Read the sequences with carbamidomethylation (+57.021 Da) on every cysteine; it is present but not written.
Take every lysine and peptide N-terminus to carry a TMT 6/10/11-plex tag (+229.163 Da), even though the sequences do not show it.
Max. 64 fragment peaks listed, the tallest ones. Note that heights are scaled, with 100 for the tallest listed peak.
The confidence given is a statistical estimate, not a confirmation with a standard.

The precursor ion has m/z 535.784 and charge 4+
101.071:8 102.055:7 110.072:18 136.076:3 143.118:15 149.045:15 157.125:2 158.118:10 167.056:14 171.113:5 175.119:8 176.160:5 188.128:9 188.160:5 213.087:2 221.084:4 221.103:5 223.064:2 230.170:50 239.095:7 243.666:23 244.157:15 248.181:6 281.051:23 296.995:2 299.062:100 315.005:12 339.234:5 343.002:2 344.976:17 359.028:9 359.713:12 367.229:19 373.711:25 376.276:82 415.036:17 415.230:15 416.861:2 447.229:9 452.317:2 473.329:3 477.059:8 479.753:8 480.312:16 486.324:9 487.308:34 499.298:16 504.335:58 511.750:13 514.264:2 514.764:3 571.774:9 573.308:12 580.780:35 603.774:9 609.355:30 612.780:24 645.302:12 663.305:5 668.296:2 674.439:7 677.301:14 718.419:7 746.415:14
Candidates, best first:
  HIEHM[+15.9949]ESDELGLQK 0.99
Modifications: oxidation on M5
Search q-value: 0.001
Protein: E3 ubiquitin-protein ligase BRE1B (Rnf40, Q3U319)
Location: 426-439
Observed mass: 2139.107 Da
Fragment matches: 376.276 -> y1, 504.335 -> y2, 674.439 -> y4, 367.229 -> b1, 480.312 -> b2, 609.355 -> b3, 746.415 -> b4, 373.711 -> b4++, 447.229 -> b5++, 511.750 -> b6++, 612.780 -> b8++, 677.301 -> b9++, 486.324 -> y2-H2O, 487.308 -> y2-NH3, 244.157 -> y2-NH3++, 603.774 -> b8-H2O++, 668.296 -> b9-H2O++, 339.234 -> a1, 452.317 -> a2, 718.419 -> a4, 143.118 -> int LG-CO, 171.113 -> int LG, 101.071 -> imm. Q, 102.055 -> imm. E, 110.072 -> imm. H, 230.170 -> whole tag

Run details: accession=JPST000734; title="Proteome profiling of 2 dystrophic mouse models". Species: Mus musculus. Conditions of this sample: strain: C57BL/6 background; material: tibialis anterior muscle; health: mixed: healthy and Duchenne muscular dystrophy models; multiplexed genotypes: wild type, mdx, mdx52 (3 mice each); fraction: IEF fraction 69. Digestion enzyme: trypsin. Mass spectrometer Q Exactive, fragmentation HCD.